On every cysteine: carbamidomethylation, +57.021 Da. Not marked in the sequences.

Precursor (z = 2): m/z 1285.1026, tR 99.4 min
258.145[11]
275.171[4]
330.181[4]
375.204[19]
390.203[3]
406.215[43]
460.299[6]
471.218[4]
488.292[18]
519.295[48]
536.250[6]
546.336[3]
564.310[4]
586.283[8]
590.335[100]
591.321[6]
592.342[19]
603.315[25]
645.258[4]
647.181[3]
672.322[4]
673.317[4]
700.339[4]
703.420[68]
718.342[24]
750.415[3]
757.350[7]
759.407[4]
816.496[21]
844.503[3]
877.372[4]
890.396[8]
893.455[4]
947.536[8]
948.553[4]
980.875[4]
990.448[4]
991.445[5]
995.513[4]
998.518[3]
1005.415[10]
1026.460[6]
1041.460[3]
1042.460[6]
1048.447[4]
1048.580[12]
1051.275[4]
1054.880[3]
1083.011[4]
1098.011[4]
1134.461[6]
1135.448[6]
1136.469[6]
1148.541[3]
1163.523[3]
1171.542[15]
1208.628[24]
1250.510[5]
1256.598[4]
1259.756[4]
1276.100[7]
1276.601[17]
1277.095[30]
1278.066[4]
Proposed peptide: LNFIDDGDDENLCTMIIALMQK
Conf.: almost certain, 99%
Modified residues: only the fixed ones; Calculated mass: 2568.1910 Da; Precursor mass error: -0.1 ppm; Share of listed intensity explained: 75%; Backbone bonds with an ion: 17 of 21; Measured neutral mass: 2568.191 Da; Order not fixed by the main ion series: L1-N2, G7-D8, N11-L12, Q21-K22
Peak labels:
  258.15 y2-NH3
  275.17 y2
  375.20 b3
  406.22 y3
  488.29 b4
  519.30 y4
  586.28 b5-NH3
  590.34 y5
  603.32 b5
  700.34 b6-H2O
  703.42 y6
  718.34 b6
  757.35 b7-H2O
  816.50 y7
  890.40 b8
  947.54 y8
  1005.42 b9
  1041.46 y18++
  1048.58 y9
  1098.01 y19++
  1134.46 b10
  1171.54 y20++
  1208.63 y10
  1276.10 parent-H2O++
  1276.60 parent-NH3++
  1277.10 parent-NH3++ isotope

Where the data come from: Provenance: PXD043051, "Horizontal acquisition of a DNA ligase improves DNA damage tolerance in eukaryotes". The specimen is from Adineta vaga. The sample: material: whole animal soluble protein extract. The peptides come from proteins digested with trypsin. Mass spectrometer: timsTOF Pro.